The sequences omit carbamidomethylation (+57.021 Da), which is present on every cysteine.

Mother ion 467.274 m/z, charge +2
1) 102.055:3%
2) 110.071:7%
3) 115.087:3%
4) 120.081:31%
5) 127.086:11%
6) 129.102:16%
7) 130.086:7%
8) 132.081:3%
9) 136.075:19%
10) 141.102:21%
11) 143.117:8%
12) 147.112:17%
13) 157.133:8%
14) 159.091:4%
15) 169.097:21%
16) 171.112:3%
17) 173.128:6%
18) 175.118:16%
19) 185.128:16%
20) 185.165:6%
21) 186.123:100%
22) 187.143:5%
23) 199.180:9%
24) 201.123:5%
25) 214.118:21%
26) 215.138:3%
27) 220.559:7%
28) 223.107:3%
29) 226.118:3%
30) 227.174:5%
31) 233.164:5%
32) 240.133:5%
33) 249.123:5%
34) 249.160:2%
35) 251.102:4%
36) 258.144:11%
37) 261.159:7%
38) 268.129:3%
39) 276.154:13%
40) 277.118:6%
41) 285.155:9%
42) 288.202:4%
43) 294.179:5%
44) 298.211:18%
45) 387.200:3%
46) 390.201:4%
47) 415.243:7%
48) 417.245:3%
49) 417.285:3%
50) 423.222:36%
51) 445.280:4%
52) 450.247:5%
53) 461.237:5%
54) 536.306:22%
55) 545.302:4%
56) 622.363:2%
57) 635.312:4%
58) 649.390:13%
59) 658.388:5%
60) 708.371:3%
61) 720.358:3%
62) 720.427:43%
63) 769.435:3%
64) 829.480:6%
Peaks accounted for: 147.112 y1 +K; 276.154 y2 +E; 423.222 y3 +F; 536.306 y4 +L; 649.390 y5 +L; 720.427 y6 +A; 214.118 b2 +NV; 285.155 b3 +A; 658.388 b6 +LLF; 129.102 y1-H2O; 130.086 y1-NH3; 258.144 y2-H2O; 268.129 b3-NH3; 186.123 a2; 143.117 internal VA-CO; 157.133 internal AL-CO; 171.112 internal VA; 185.128 internal AL; 199.180 internal LL-CO; 227.174 internal LL; 233.164 internal LF-CO; 249.123 internal FE-CO; 261.159 internal LF; 277.118 internal FE; 298.211 internal ALL; 390.201 internal LFE; 445.280 internal ALLF; 102.055 E immonium; 120.081 F immonium
Shortlist:
1. NVALLFEK: confident
Mods: none
Theoretical neutral mass: 932.5331 Da
Bonds covered: 6 of 7
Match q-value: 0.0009
Neutral mass: 932.533 Da
Order not fixed by the main ion series: N1-V2

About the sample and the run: Conditions of this sample: organism: Homo sapiens; material: ancient dental calculus; protein fraction: insoluble (GuHCl). Peptides were generated by digestion with trypsin.